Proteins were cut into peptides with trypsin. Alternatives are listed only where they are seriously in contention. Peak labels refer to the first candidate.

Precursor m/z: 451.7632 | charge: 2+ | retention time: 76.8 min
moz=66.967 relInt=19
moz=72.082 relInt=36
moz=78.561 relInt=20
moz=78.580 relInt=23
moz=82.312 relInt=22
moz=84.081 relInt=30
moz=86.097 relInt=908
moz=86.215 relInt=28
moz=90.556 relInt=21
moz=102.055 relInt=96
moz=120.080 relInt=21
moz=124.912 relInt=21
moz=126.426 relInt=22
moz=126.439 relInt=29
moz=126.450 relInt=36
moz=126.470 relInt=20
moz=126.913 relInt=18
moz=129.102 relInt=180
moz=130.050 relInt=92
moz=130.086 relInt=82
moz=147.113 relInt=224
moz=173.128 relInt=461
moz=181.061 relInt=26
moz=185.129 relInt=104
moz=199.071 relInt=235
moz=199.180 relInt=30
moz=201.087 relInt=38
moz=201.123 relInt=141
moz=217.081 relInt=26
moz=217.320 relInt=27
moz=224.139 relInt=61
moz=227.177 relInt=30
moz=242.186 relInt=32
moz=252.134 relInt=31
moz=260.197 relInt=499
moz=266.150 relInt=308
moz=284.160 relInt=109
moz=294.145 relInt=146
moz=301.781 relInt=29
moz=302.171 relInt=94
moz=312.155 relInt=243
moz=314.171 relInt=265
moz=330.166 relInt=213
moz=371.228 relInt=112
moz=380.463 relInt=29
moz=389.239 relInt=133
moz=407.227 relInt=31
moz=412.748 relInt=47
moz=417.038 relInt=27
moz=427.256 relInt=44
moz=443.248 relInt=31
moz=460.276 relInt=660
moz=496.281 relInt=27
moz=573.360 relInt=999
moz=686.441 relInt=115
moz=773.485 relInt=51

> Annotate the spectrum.
147.113 is y1; 260.197 is y2; 389.239 is y3; 460.276 is y4; 573.360 is y5; 686.441 is y6; 217.081 is b2; 330.166 is b3; 443.248 is b4; 129.102 is y1-H2O; 130.086 is y1-NH3; 242.186 is y2-H2O; 371.228 is y3-H2O; 199.071 is b2-H2O; 312.155 is b3-H2O; 496.281 is b5-H2O; 102.055 is a1; 302.171 is a3; 173.128 is int(SL-CO); 185.129 is int(LA); 199.180 is int(LL-CO); 201.087 is int(AE); 201.123 is int(SL); 227.177 is int(LL); 314.171 is int(LAE); 427.256 is int(LLAE); 84.081 is imm K-NH3; 86.097 is imm L/I

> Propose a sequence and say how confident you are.
ESLLAEIK
Estimated confidence: confident, 99%

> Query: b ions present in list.
b2, b3 and b4.

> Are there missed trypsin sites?
Zero missed sites.

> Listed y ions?
y1, y2, y3, y4, y5 and y6.